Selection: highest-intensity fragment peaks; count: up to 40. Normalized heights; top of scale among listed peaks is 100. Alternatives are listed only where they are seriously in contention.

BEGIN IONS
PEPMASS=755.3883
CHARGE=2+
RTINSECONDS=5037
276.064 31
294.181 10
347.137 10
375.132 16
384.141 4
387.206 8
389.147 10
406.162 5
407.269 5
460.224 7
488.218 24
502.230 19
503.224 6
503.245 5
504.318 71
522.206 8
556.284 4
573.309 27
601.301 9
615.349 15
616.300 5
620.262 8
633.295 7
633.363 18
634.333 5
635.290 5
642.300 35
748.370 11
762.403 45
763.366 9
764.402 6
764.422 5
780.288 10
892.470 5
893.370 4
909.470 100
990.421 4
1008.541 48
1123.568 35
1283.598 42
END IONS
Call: LLC[+57.0215]DVFEEPLFK - 99%
PTMs: carbamidomethylation on C3
Elemental formula: C71H108N14O20S
Mass error: +2.3 ppm
Intensity explained: 85%
Bond coverage: 9 of 11
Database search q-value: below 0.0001
Neutral mass: 1508.762 Da
Residues whose order the peaks leave open: F11-K12
Peak assignments: y7 (909.470) | y4 (504.318) | y8 (1008.541) | y6 (762.403) | y10 (1283.598) | y10++ (642.300) | y9 (1123.568) | C[+57.0215]D internal (276.064) | a5 (573.309) | LC[+57.0215]DV internal (488.218) | b4 (502.230) | y5 (633.363) | C[+57.0215]DV internal (375.132) | y5-H2O (615.349) | b6 (748.370) | y2 (294.181) | LC[+57.0215]D internal (389.147) | b5 (601.301) | b3 (387.206) | C[+57.0215]DVF internal (522.206) | y10-H2O++ (633.295) | y3 (407.269) | FEE internal (406.162)

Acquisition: Source organism: Adineta vaga. Experimental condition: material: whole animal soluble protein extract. The sample was digested using trypsin. MS/MS acquired on timsTOF Pro.